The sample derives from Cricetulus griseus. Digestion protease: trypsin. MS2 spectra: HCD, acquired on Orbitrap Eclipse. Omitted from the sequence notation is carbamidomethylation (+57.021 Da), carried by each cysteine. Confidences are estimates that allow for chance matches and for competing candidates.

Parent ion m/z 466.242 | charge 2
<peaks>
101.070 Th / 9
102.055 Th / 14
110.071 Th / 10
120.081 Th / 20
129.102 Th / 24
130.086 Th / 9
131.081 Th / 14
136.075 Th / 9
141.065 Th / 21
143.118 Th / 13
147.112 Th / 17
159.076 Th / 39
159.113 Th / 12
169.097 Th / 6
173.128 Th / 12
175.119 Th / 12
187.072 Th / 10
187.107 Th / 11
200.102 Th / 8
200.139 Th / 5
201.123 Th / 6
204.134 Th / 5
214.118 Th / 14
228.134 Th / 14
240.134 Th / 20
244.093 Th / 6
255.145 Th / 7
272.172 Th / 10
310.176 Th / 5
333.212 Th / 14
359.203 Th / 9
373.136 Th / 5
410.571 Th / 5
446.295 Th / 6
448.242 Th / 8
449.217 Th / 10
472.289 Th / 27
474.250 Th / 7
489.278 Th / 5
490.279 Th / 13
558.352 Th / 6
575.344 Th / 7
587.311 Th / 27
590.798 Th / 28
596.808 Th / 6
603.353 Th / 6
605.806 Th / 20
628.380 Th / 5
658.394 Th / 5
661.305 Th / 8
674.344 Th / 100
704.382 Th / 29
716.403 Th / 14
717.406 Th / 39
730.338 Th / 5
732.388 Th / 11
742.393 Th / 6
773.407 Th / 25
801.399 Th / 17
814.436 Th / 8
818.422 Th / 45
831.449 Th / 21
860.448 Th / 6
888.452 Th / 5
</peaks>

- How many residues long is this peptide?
  The peptide is 9 residues long.

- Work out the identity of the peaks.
  674.344 [y6] | 159.076 [b2] | 587.311 [y5] | 472.289 [y4] | 773.407 [y7] | 141.065 [b2-H2O] | 240.134 [b3-H2O] | 131.081 [a2] | 228.134 [y4-NH3++] | 175.119 [y1] | 272.172 [y2] | 359.203 [y3] | 255.145 [y2-NH3] | 860.448 [y8]

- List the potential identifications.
  ASVSDLSPR
P(correct): 99%

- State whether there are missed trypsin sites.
  Zero.

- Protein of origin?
  Thyroid hormone receptor-associated protein 3 (Thrap3, A0A8C2LF43), residues 237 to 245.